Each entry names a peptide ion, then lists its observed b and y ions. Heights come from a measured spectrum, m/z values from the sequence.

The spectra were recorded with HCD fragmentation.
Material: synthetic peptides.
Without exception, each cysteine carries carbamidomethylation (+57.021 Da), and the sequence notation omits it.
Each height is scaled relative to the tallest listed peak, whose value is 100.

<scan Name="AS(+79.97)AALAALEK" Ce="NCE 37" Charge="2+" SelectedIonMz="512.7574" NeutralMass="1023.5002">
<mz>531.314 644.398 460.277 715.435 147.113 389.239 276.155 786.472 239.043 310.080 322.703 358.221 381.117</mz>
<int>100 64 49 45 36 36 33 7 5 4 3 2 1</int>
<assignment>"y5" "y6" "y4" "y7" "y1" "y3" "y2" "y8" "b2" "b3" "y6++" "y7++" "b4"</assignment>
</scan>

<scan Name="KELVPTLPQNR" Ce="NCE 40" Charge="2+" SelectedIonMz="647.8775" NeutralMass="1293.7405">
<mz>825.458 514.273 258.145 371.229 175.119 924.526 1037.610 470.297 728.405 1166.653 627.357 289.162 413.233</mz>
<int>100 18 14 11 10 10 9 6 6 5 4 2 1</int>
<assignment>"y7" "y4" "b2" "b3" "y1" "y8" "y9" "b4" "y6" "y10" "y5" "y2" "y7++"</assignment>
</scan>

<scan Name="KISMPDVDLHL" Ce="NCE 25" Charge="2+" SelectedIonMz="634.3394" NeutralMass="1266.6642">
<mz>568.792 1026.492 382.245 808.420 269.161 460.259 886.434 242.186 999.518 1139.577 329.218 596.340 672.339 497.272 404.714 570.292 711.367 771.407 470.234</mz>
<int>100 75 73 71 63 41 38 37 33 24 19 17 13 11 5 3 3 3 2</int>
<assignment>"b10++" "y9" "y3" "y7" "y2" "b4" "b8" "b2" "b9" "y10" "b3" "y5" "b6" "y4" "y7++" "y10++" "y6" "b7" "y8++"</assignment>
</scan>